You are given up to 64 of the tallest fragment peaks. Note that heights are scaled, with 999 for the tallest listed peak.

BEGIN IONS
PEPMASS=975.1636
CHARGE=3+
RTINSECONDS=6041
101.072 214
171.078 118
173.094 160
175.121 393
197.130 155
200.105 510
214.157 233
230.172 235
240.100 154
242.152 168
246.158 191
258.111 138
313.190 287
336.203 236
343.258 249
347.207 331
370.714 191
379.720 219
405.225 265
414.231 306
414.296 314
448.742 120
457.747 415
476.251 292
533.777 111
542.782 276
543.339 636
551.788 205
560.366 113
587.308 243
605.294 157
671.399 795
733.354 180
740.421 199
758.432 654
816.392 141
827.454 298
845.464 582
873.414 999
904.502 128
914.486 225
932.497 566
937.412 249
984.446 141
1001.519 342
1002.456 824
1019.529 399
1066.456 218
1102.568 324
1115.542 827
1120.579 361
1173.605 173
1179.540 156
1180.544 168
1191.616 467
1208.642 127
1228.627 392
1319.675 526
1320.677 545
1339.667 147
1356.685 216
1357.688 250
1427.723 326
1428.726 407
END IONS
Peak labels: 873.414 [y8-CH4SO]; 1115.542 [y10-CH4SO]; 1002.456 [y9-CH4SO]; 671.399 [b4]; 758.432 [b5]; 543.339 [b3]; 845.464 [b6]; 932.497 [b7]; 1320.677 [b11+i]; 1319.675 [b11]; 200.105 [int AQ]; 1191.616 [b10]; 1428.726 [y13-CH4SO+i]; 1019.529 [b8]; 175.121 [y1]; 1228.627 [y11-CH4SO]; 1120.579 [b9]; 1001.519 [b8-H2O]; 347.207 [y3]; 1427.723 [y13-CH4SO]; 1102.568 [b9-H2O]; 414.296 [b2]; 827.454 [b6-H2O]; 476.251 [y4]; 313.190 [int AQI]; 1357.688 [y12-CH4SO+i]; 343.258 [b1]; 937.412 [y8]; 230.172 [whole tag]; 214.157 [int QI-CO]; 914.486 [b7-H2O]; 1066.456 [y9]; 1356.685 [y12-CH4SO]; 101.072 [Imm-Q]; 740.421 [b5-H2O]; 246.158 [y2]; 733.354 [y6]; 1173.605 [b10-H2O]; 1180.544 [y10+i]; 242.152 [int QI]; 173.094 [int TA]; 605.294 [y5]; 1179.540 [y10]; 240.100 [int EQ-H2O]; 816.392 [y7-CH4SO]; 258.111 [int EQ]; 904.502 [a7]
Shortlist:
#1 [TMT6plex]-LAEQSSSSTAQIAQLIEGM[Oxidation]QEETAR (firm)
Elemental formula: C117[13C]4H204N33[15N]O47S; Bond coverage: 20 of 24; Protein match: Methyl-accepting chemotaxis sensory transducer (Dhaf_0686, B8FVW4); Location: 286-310; Taxon: Desulfitobacterium hafniense; Precursor neutral mass: 2922.469 Da; Order not shown by the fragments: I12-L15, G18-M19

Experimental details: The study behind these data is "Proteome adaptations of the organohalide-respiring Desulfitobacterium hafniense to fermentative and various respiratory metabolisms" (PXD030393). The sample originates from Desulfitobacterium hafniense DCB-2. Experimental condition: strain: DCB-2; material: cells; extract: OFF-Gel peptide fraction; fraction: 01. Proteolysis was carried out with trypsin. These are HCD spectra acquired on Orbitrap Fusion Lumos.